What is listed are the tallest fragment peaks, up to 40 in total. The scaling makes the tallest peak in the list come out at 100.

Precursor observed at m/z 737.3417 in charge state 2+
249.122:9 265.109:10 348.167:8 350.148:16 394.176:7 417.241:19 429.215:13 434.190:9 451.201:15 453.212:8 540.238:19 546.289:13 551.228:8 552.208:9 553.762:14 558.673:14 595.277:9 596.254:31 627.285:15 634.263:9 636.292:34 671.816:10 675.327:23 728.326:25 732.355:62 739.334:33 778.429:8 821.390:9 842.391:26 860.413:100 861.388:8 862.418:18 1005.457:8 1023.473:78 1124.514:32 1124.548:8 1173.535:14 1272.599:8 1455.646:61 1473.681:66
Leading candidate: MAFTYQGEELER
P(correct): 99%
Modifications: none
Monoisotopic mass: 1472.6606 Da
Mass error: +5.6 ppm
Intensity explained: 60%
Source protein: Enoyl-[acyl-carrier-protein] reductase [NADH] (fabI, A0A0H3CEH0)
Residues: 44-55
Organism: Caulobacter vibrioides
Residues the ladder does not order: L10-R12
Ions assigned: internal FT at 249.122 | b3+ at 350.148 | y3+ at 417.241 | b4+ at 451.201 | y4+ at 546.289 | y9-H2O++ at 553.762 | b5-H2O+ at 596.254 | y10-H2O++ at 627.285 | y10++ at 636.292 | y11++ at 671.816 | y5+ at 675.327 | parent-H2O++ at 728.326 | y6+ at 732.355 | y7-H2O+ at 842.391 | y7+ at 860.413 | y8-H2O+ at 1005.457 | y8+ at 1023.473 | y9+ at 1124.514

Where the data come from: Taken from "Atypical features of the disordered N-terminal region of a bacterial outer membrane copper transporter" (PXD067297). The biological source of the sample is Caulobacter vibrioides NA1000. Conditions of this sample: strain: NA1000; medium: PYE. Digestion protease: trypsin. The mass spectrometer used for acquisition was timsTOF Pro.